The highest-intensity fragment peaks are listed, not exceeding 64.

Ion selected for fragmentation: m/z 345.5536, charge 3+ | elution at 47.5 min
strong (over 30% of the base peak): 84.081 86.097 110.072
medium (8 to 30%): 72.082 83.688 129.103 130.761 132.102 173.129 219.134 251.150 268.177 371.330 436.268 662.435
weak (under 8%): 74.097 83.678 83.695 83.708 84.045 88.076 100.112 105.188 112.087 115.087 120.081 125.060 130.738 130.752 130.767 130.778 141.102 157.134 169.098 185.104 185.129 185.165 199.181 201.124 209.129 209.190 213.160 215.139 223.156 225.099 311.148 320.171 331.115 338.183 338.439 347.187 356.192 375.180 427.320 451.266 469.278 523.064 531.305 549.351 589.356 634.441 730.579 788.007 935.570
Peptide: KRPAILHSL
Confidence: 99%
Other candidates: n/a
Modifications: none | Calculated mass: 1033.6396 Da | Error: -0.7 ppm | Matched intensity: 62% | Bonds covered: 4 of 8 | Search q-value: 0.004 | Observed mass: 1033.639 Da | Stretches of unproven order: K1-I5
What each peak is:
132.102 → y1
219.134 → y2
356.192 → y3
469.278 → y4
201.124 → y2-H2O
338.183 → y3-H2O
451.266 → y4-H2O
268.177 → b2-NH3
436.268 → b4-NH3
549.351 → b5-NH3
662.435 → b6-NH3
141.102 → internal PA-CO
157.134 → internal AI-CO
169.098 → internal PA
185.129 → internal AI
223.156 → internal LH-CO
225.099 → internal HS
251.150 → internal LH
84.081 → Imm-K-NH3
86.097 → Imm-L/I
110.072 → Imm-H
112.087 → Imm-R-NH3

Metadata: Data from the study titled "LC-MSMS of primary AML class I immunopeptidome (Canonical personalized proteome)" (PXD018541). Material from Homo sapiens was analysed. The sample: material: leukemic blasts; clinical group: acute myeloid leukemia; extract: MHC class I peptides. A protease was not used on the sample before the peptides were measured. Data were collected on Q Exactive HF.